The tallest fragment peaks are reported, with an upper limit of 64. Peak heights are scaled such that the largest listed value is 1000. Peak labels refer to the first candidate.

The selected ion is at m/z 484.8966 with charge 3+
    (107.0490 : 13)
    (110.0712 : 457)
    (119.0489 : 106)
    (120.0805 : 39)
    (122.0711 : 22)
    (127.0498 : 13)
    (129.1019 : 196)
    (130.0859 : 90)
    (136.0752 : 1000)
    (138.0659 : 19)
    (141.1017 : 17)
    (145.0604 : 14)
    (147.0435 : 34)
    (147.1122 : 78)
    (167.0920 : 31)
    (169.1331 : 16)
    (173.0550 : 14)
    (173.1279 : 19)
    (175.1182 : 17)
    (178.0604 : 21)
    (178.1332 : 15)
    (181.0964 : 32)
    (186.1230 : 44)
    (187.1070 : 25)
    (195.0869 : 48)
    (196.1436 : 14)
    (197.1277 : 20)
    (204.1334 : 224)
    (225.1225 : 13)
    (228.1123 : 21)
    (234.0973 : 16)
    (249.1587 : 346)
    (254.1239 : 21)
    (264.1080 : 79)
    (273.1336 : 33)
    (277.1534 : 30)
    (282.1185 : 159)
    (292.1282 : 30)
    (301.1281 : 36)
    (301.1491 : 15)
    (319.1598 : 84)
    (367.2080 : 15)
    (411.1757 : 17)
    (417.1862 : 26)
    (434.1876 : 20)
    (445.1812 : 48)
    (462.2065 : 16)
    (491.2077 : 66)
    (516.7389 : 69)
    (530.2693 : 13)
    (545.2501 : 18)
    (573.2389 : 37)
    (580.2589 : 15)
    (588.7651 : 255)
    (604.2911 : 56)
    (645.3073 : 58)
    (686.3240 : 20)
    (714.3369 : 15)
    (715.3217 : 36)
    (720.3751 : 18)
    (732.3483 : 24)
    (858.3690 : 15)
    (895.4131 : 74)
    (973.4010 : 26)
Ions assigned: 147.1122 = y1, 204.1334 = y2, 319.1598 = y3, 434.1876 = y4, 491.2077 = y5, 604.2911 = y6, 732.3483 = y7, 895.4131 = y8, 516.7389 = y9(2+), 545.2501 = y10(2+), 588.7651 = y11(2+), 645.3073 = y12(2+), 277.1534 = b2, 129.1019 = y1-18, 130.0859 = y1-17, 186.1230 = y2-18, 187.1070 = y2-17, 301.1491 = y3-18, 714.3369 = y7-18, 715.3217 = y7-17, 249.1587 = a2, 127.0498 = SG-18 internal, 145.0604 = SG internal, 167.0920 = GH-28 internal, 173.0550 = GD internal, 195.0869 = GH internal, 264.1080 = SGH-18 internal, 273.1336 = HY-28 internal, 282.1185 = SGH internal, 292.1282 = YQ internal, 301.1281 = HY internal, 445.1812 = SGHY internal, 110.0712 = immonium H, 136.0752 = immonium Y
Assignment: YISGHYQLGDN(+0.98)GK
How sure: near certain
Mods: deamidation on N11
Monoisotopic mass: 1451.6681 Da
Intensity explained: 84%
Cleavages seen: 12 of 12
Residues the ladder does not order: none

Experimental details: The sample was prepared from Brugia malayi. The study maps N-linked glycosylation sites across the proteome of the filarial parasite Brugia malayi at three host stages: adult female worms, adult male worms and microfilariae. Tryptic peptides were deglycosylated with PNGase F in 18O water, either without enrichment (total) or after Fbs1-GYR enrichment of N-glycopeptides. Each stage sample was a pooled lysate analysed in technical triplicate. Experimental condition: material: microfilariae; time: microfilariae; treatment: PNGase F deglycosylation in 18O water; extract: total tryptic peptides (no enrichment). Enzyme used for proteolysis: trypsin. Recorded with HCD fragmentation (instrument: Q Exactive).